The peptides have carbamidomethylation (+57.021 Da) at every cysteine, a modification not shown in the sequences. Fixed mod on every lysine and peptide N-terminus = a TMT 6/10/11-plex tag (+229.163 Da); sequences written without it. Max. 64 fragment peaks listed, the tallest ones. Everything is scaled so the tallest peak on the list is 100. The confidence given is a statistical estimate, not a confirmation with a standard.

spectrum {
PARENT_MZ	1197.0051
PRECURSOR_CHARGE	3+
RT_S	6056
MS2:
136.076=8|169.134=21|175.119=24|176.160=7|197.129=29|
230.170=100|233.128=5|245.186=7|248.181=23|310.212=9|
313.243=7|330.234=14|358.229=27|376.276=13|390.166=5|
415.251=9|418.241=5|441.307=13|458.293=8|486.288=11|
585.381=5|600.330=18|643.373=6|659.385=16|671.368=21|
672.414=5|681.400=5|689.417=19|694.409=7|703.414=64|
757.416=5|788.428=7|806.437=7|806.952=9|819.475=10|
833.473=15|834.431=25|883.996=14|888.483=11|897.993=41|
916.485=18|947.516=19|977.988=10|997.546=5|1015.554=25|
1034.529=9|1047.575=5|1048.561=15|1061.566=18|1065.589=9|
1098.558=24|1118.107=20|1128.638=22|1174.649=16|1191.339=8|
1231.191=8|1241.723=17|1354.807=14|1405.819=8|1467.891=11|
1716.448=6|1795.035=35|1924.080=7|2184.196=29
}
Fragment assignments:
| m/z | ion |
|---|---|
| 175.119 | y1 |
| 418.241 | y4 |
| 659.385 | y6 |
| 788.428 | y7 |
| 916.485 | y8 |
| 1015.554 | y9 |
| 1128.638 | y10 |
| 1241.723 | y11 |
| 1354.807 | y12 |
| 1467.891 | y13 |
| 1795.035 | y16 |
| 1924.080 | y17 |
| 2184.196 | y19 |
| 358.229 | b1 |
| 415.251 | b2 |
| 486.288 | b3 |
| 600.330 | b4 |
| 671.368 | b5 |
| 834.431 | b6 |
| 947.516 | b7 |
| 1048.561 | b8 |
| 1405.819 | b9 |
| 703.414 | b9(2+) |
| 833.473 | b11(2+) |
| 897.993 | b12(2+) |
| 1061.566 | b15(2+) |
| 1118.107 | b16(2+) |
| 1174.649 | b17(2+) |
| 1231.191 | b18(2+) |
| 997.546 | y9-H2O |
| 694.409 | b9-H2O(2+) |
| 330.234 | a1 |
| 458.293 | a3 |
| 643.373 | a5 |
| 806.437 | a6 |
| 1191.339 | prec-NH3(3+) |
| 390.166 | int PYE |
| 136.076 | Imm-Y |
| 230.170 | intact tag |
Putative IDs:
* QGANAYLTKPYEPTELLLLVQEQLTAAR - near certain, 99%
Error: -0.9 ppm; Explained intensity: 72%; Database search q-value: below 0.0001; Observed mass: 3587.993 Da; Residues whose order the peaks leave open: P10-Y11, P13-E15, Q23-L24, T25-A27

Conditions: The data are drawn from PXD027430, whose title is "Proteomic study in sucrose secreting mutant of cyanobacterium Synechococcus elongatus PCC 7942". The sample under study is from Synechococcus elongatus PCC 7942 = FACHB-805. Sample conditions: strain: PCC 7942. Enzymatic digestion was performed using trypsin. Acquisition was done on Q Exactive HF.